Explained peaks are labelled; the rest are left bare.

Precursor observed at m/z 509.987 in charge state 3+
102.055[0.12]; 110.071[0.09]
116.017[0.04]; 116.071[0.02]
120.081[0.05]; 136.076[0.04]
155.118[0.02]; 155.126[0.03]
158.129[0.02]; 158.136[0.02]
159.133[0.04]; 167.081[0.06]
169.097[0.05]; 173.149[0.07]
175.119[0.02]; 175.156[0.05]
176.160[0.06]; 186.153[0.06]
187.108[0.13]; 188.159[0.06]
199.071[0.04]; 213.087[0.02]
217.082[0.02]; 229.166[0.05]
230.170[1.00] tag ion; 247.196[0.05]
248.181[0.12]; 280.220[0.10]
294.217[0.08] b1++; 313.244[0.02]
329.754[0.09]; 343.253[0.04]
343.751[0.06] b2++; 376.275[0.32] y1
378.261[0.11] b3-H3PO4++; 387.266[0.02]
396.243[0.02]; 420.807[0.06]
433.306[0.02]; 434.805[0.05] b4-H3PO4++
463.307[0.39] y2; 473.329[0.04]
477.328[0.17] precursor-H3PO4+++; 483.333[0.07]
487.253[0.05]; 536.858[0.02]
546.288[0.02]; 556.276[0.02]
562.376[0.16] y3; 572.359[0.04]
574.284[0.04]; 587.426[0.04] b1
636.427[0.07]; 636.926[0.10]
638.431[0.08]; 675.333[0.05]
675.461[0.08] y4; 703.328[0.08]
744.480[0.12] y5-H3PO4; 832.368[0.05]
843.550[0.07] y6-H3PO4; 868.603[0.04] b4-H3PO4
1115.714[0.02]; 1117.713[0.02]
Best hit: [TMT6plex]-K[TMT6plex]VS[Phospho]IVSK[TMT6plex] (prob. 0.99)
Modifications: a TMT 6/10/11-plex tag on the N-terminus, a TMT 6/10/11-plex tag on K1, phosphorylation on S3 and a TMT 6/10/11-plex tag on K7 | Elemental formula: C58[13C]12H126N12[15N]3O19P | Matched intensity: 52% | Taxon: Homo sapiens | Precursor neutral mass: 1526.939 Da | Residues whose order the peaks leave open: none

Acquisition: The sample comes from Homo sapiens. Sample conditions: strain: MCF-7; material: cells; mixed conditions: estrogen; estrogen plus rapamycin. What were the spectra measured on? Q Exactive.